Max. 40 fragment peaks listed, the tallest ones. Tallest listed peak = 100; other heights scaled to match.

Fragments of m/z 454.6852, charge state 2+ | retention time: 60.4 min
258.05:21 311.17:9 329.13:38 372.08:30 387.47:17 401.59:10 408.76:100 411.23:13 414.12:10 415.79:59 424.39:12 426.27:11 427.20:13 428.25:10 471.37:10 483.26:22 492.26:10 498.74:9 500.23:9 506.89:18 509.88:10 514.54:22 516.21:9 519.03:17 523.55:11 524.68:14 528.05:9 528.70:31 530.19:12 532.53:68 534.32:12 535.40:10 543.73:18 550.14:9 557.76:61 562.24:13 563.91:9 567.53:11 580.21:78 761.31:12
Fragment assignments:
311.17,y2 +YE
580.21,y5 +PGD
258.05,b3 +DAA
329.13,b4 +A
761.31,b8
562.24,y5-H2O
426.27,b5 or y3
483.26,b6 or y4
Sequences that fit:
1. DAAAPGDYE (0.99)
Monoisotopic mass: 907.3559 Da; Precursor error: -0.1 ppm; Explained intensity: 23%; Backbone bonds with an ion: 4 of 8; Protein: Dihydrolipoyllysine-residue acetyltransferase component of pyruvate dehydrogenase complex, mitochondrial (lat1, O59816); Taxon: Schizosaccharomyces pombe; Observed mass: 907.356 Da

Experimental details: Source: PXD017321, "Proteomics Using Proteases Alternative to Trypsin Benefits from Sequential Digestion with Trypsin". Sample source (organism): Schizosaccharomyces pombe OY26. Conditions of this sample: strain: oy26; material: whole cell lysate; extract: in-gel digest with AspN. The digesting enzyme was Asp-N. Precursors were fragmented using CID; instrument: LTQ Orbitrap Elite. Fragment tolerance: 0.5 m/z.